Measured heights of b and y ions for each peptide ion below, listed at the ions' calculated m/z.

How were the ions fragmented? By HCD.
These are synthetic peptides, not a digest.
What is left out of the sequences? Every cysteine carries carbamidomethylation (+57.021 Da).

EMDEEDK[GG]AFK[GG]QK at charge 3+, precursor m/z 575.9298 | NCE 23
> 147.113;7 [y1]
> 259.158;3 [y3++]
> 261.090;7 [b2]
> 275.171;9 [y2]
> 332.692;15 [y4++]
> 368.211;9 [y5++]
> 489.280;11 [y6++]
> 517.309;34 [y3]
> 546.793;19 [y7++]
> 611.315;22 [y8++]
> 664.378;45 [y4]
> 675.836;22 [y9++]
> 733.350;100 [y10++]
> 735.415;26 [y5]
> 749.229;3 [b6]
> 798.870;9 [y11++]

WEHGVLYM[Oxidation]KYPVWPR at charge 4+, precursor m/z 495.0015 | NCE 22
> 136.589;5 [y2++]
> 175.119;6 [y1]
> 229.629;9 [y3++]
> 272.172;70 [y2]
> 305.143;7 [b5++]
> 316.129;1 [b2]
> 327.690;18 [y5++]
> 361.685;10 [b6++]
> 387.523;1 [b9+++]
> 409.221;8 [y6++]
> 419.215;16 [y9+++]
> 441.878;12 [b10+++]
> 443.216;4 [b7++]
> 453.188;3 [b3]
> 456.909;17 [y10+++]
> 458.251;100 [y3]
> 473.269;8 [y7++]
> 474.229;30 [b11+++]
> 489.932;3 [y11+++]
> 507.252;7 [b12+++]
> 510.210;3 [b4]
> 516.734;2 [b8++]
> 546.787;38 [y8++]
> 554.626;5 [y13+++]
> 557.319;10 [y4]
> 569.278;8 [b13+++]
> 580.781;8 [b9++]
> 597.640;15 [y14+++]
> 609.278;26 [b5]
> 628.318;66 [y9++]
> 654.372;45 [y5]
> 662.313;28 [b10++]
> 684.860;26 [y10++]
> 710.840;16 [b11++]
> 722.362;14 [b6]
> 760.374;41 [b12++]
> 762.905;1 [y12++]
> 817.436;6 [y6]
> 885.425;3 [b7]
> 945.531;3 [y7]
> 1032.461;2 [b8]

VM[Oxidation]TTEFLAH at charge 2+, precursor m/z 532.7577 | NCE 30
> 156.077;43 [y1]
> 227.114;26 [y2]
> 247.111;56 [b2]
> 340.198;10 [y3]
> 348.159;9 [b3]
> 359.182;1 [y6++]
> 449.206;2 [b4]
> 483.223;23 [y8++]
> 487.266;15 [y4]
> 578.249;1 [b5]
> 616.309;14 [y5]
> 717.357;27 [y6]
> 818.404;100 [y7]
> 965.440;12 [y8]

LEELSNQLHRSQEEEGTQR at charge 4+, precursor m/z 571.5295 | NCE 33
> 175.119;8 [y1]
> 243.134;57 [b2]
> 303.178;3 [y2]
> 372.177;11 [b3]
> 404.225;1 [y3]
> 461.247;19 [y4]
> 571.275;13 [y14+++]
> 590.289;20 [y5]
> 600.286;42 [y15+++]
> 610.287;51 [y10++]
> 637.980;38 [y16+++]
> 678.816;100 [y11++]
> 680.995;46 [y17+++]
> 719.332;17 [y6]
> 724.009;31 [y18+++]
> 735.358;64 [y12++]
> 799.388;27 [y13++]
> 847.411;4 [b14++]
> 848.374;17 [y7]
> 856.409;34 [y14++]
> 899.925;90 [y15++]
> 956.467;17 [y16++]
> 976.433;4 [y8]
> 1020.988;1 [y17++]
> 1063.465;10 [y9]

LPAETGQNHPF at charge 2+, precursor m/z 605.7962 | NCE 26
> 166.086;7 [y1]
> 211.144;8 [b2]
> 263.139;23 [y2]
> 282.181;5 [b3]
> 400.198;1 [y3]
> 411.224;6 [b4]
> 474.730;5 [b9++]
> 500.728;2 [y9++]
> 512.271;3 [b5]
> 514.241;3 [y4]
> 549.254;100 [y10++]
> 699.321;9 [y6]
> 800.369;15 [y7]
> 811.394;2 [b8]
> 929.411;11 [y8]
> 948.453;18 [b9]
> 1000.448;25 [y9]
> 1097.501;6 [y10]

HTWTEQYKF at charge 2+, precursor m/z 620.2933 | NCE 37
> 166.086;47 [y1]
> 239.114;100 [b2]
> 294.181;50 [y2]
> 425.193;16 [b3]
> 457.245;7 [y3]
> 526.241;18 [b4]
> 655.283;33 [b5]
> 783.342;30 [b6]
> 946.405;8 [b7]

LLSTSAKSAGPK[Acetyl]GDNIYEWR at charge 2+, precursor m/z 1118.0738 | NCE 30
> 175.119;15 [y1]
> 227.175;15 [b2]
> 314.207;5 [b3]
> 361.198;39 [y2]
> 573.324;9 [b6]
> 653.304;18 [y4]
> 701.419;8 [b7]
> 788.451;26 [b8]
> 831.915;34 [y14++]
> 859.488;24 [b9]
> 867.434;8 [y15++]
> 880.431;41 [y6]
> 910.950;20 [y16++]
> 916.510;15 [b10]
> 961.474;16 [y17++]
> 995.458;5 [y7]
> 1004.990;33 [y18++]
> 1052.480;22 [y8]
> 1061.532;15 [y19++]
> 1319.638;35 [y10]
> 1355.717;8 [b14]
> 1376.659;73 [y11]
> 1447.696;48 [y12]
> 1534.729;100 [y13]
> 1662.823;17 [y14]